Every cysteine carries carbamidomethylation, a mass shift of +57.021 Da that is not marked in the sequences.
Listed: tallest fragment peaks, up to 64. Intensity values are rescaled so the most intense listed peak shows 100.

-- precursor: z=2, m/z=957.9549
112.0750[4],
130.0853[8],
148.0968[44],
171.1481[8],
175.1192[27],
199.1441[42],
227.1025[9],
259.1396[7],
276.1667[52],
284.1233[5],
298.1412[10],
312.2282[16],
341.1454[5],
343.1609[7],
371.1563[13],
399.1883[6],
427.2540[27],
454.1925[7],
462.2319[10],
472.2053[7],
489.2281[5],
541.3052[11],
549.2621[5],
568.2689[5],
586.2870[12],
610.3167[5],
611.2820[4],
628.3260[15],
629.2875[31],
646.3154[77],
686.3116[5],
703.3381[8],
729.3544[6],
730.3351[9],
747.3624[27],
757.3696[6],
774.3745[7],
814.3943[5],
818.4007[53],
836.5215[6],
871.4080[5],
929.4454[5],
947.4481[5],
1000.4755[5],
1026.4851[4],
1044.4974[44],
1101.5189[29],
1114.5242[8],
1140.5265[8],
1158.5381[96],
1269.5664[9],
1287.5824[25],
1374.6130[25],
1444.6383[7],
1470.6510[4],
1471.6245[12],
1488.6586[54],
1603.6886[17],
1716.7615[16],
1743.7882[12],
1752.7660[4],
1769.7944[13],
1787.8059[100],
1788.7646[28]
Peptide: [+28.0313]-VALDNSEGGPEATPSGETR (prob. 90%)
Calculated mass: 1913.8967 Da
Intensity explained: 83%
Cleavages seen: 17 of 18
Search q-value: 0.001
Protein's organism: Mus musculus
Precursor neutral mass: 1913.895 Da
Labelled peaks:
y1: 175.1192
y2: 276.1667
y4: 462.2319
y5: 549.2621
y6: 646.3154
y7: 747.3624
y8: 818.4007
y9: 947.4481
y10: 1044.4974
y11: 1101.5189
y12: 1158.5381
y13: 1287.5824
y14: 1374.6130
y15: 1488.6586
y16: 1603.6886
y17: 1716.7615
y18: 1787.8059
b2: 199.1441
b3: 312.2282
b4: 427.2540
b6: 628.3260
b7: 757.3696
b8: 814.3943
b9: 871.4080
y2-NH3: 259.1396
y6-NH3: 629.2875
y7-H2O: 729.3544
y7-NH3: 730.3351
y10-H2O: 1026.4851
y12-H2O: 1140.5265
y13-H2O: 1269.5664
y15-H2O: 1470.6510
y15-NH3: 1471.6245
y18-H2O: 1769.7944
b6-H2O: 610.3167
a2: 171.1481
internal PE: 227.1025
internal GPE: 284.1233
internal PEA: 298.1412
internal EGGP: 341.1454
internal LDN: 343.1609
internal PSGE: 371.1563
internal PEAT: 399.1883
internal PSGET: 472.2053

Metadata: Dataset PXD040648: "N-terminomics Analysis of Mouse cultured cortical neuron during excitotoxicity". The sample was taken from Mus musculus. Sample details: strain: C57BL/6; material: primary cortical neurons (embryonic, 7 days in vitro); medium: neurobasal medium with B27; extract: N-terminal peptide enrichment (TAILS); fraction: fraction 1. The proteins were cleaved with trypsin. Mass spectrometer LTQ Orbitrap, fragmentation HCD.